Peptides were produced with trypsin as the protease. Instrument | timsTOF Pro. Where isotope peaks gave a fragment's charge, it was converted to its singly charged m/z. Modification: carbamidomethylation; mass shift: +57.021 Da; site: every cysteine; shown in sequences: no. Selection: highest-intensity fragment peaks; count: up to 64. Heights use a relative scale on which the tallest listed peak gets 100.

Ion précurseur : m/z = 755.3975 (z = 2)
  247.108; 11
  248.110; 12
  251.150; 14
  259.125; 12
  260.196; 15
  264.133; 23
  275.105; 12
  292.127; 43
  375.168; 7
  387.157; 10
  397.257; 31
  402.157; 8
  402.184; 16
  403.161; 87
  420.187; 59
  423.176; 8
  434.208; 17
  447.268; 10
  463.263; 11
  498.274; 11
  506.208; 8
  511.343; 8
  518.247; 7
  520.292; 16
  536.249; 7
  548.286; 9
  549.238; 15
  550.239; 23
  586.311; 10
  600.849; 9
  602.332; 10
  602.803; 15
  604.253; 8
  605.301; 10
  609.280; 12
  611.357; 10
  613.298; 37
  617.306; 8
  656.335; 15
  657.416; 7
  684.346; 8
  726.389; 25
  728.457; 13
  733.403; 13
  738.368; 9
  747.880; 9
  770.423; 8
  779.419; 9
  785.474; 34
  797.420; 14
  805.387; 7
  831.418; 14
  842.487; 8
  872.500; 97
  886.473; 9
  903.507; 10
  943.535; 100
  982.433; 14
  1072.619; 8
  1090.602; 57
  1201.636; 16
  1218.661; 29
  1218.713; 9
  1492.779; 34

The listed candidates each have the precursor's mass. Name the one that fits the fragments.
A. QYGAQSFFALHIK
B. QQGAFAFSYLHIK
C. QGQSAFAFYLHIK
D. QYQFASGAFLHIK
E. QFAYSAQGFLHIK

The answer is QYQFASGAFLHIK, option D.

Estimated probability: 0.99
Fragment assignments: 943.535 (y9), 872.500 (y8), 403.161 (b3-NH3), 420.187 (b3), 1090.602 (y10), 292.127 (b2), 785.474 (y7), 397.257 (y3), 1218.661 (y11), 264.133 (a2), 402.184 (b3-H2O), 1201.636 (y11-NH3), 260.196 (y2), 549.238 (b4-H2O), 251.150 (int LH), 982.433 (b9-H2O), 275.105 (b2-NH3), 463.263 (y9-H2O 2+), 657.416 (y5)